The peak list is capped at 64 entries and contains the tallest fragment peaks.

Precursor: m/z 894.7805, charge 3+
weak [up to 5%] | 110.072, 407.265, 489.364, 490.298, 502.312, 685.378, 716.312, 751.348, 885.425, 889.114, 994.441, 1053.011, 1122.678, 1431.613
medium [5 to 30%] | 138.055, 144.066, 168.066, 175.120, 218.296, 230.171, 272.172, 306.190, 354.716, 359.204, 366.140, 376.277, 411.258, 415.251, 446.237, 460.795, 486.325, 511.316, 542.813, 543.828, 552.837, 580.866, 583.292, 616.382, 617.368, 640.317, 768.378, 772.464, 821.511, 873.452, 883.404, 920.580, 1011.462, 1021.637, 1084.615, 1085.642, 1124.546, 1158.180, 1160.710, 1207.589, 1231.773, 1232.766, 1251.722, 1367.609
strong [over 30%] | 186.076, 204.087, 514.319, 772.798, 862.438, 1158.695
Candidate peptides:
#1 (+229.16)-GQVPPLVTTEC(+57.02)M(+15.99)IQDQGHSSPR (99%)
Mods: a TMT 6/10/11-plex tag on the N-terminus, carbamidomethylation on C11 and oxidation on M12
Elemental formula: C109[13C]4H185N32[15N]O38S2
Matched intensity: 40%
Observed mass: 2681.320 Da
Explained peaks: {"110.072": "imm H", "175.120": "y1", "230.171": "whole tag", "272.172": "y2", "359.204": "y3", "407.265": "int VPPL", "415.251": "b2", "446.237": "y4", "486.325": "a3", "514.319": "b3", "583.292": "y5", "640.317": "y6", "716.312": "y12^2", "751.348": "y7-17", "768.378": "y7", "821.511": "b6", "873.452": "precursor-64^3", "883.404": "y8", "920.580": "b7", "994.441": "y9-17", "1011.462": "y9", "1122.678": "b9", "1124.546": "y10", "1207.589": "y11-64", "1251.722": "b10", "1367.609": "y12-64", "1431.613": "y12"}

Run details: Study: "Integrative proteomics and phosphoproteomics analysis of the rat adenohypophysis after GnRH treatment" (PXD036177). Species sampled: Rattus norvegicus. Experimental condition: material: adenohypophysis; multiplexed conditions: negative control and GnRH (gonadorelin) treated. The peptides come from proteins digested with trypsin. Data were collected with HCD fragmentation on Q Exactive HF.